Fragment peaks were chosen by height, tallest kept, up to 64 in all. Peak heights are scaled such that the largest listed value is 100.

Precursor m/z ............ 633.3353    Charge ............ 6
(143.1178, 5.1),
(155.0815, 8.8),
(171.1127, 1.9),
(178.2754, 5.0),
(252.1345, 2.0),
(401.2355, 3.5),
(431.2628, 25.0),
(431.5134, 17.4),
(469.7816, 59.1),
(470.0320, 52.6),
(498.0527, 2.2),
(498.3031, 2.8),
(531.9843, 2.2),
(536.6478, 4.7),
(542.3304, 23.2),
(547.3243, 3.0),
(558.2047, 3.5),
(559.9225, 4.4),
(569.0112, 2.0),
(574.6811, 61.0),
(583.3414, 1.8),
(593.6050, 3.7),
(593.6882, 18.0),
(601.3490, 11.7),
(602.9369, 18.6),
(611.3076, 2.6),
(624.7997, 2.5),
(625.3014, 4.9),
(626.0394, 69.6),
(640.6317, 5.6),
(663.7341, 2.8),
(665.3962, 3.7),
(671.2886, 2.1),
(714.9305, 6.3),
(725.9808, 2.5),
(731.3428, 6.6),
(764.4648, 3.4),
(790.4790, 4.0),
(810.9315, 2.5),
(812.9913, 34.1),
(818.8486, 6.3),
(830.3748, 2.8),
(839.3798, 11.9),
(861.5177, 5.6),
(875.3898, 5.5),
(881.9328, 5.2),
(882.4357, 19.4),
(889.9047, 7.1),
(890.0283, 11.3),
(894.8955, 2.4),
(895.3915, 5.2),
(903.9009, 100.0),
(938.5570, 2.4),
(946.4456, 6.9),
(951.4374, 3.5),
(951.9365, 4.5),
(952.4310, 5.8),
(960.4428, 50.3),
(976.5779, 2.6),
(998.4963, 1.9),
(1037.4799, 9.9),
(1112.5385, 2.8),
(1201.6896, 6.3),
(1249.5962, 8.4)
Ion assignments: 790.4790 y7, 976.5779 y9 +SV, 1201.6896 y11 +PQ, 601.3490 y11++, 401.2355 y11+++, 665.3962 y12++ +K, 714.9305 y13++ +V, 764.4648 y14++ +V, 812.9913 y15++ +P, 542.3304 y15+++, 861.5177 y16++ +P, 574.6811 y16+++, 890.0283 y17++ +G, 593.6882 y17+++, 938.5570 y18++ +P, 626.0394 y18+++, 663.7341 y19+++ +L, 171.1127 b2 +AV, 998.4963 b8, 1112.5385 b9 +N, 1249.5962 b10 +H, 625.3014 b10++, 731.3428 b12++ +PD, 839.3798 b14++ +SE, 559.9225 b14+++, 903.9009 b15++ +E, 602.9369 b15+++, 960.4428 b16++ +L, 640.6317 b16+++, 1037.4799 b18++ +PG, 830.3748 b14-H2O++, 894.8955 b15-H2O++, 895.3915 b15-NH3++, 951.4374 b16-H2O++, 951.9365 b16-NH3++, 143.1178 a2, 155.0815 PG internal, 252.1345 PGP internal, 547.3243 PGPPVV internal, 558.2047 PDSEE internal, 671.2886 PDSEEL internal, 952.4310 b16-NH3++ isotope
What it could be:
- AVYNARHWNHPDSEELPGPPVVKPQSVTVRLSSK | 99%
Error: +0.8 ppm
Share of listed intensity explained: 70%
Bonds covered: 17 of 33
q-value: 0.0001
Protein match: Wings apart-like protein homolog (WAPL, Q7Z5K2)
Residues: 553-586
Species: Homo sapiens
Precursor neutral mass: 3793.968 Da
Stretches of unproven order: A1-V2, Y3-W8, P11-D12, S13-E14, P24-Q25, S26-V27, T28-K34

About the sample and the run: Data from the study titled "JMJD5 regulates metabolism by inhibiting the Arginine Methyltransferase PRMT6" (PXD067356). Organisms in this study: Homo sapiens and Mus musculus. Experimental condition: genotype: JMJD5 wild type. Enzyme used for proteolysis: trypsin. Instrument: Orbitrap Fusion Lumos, HCD.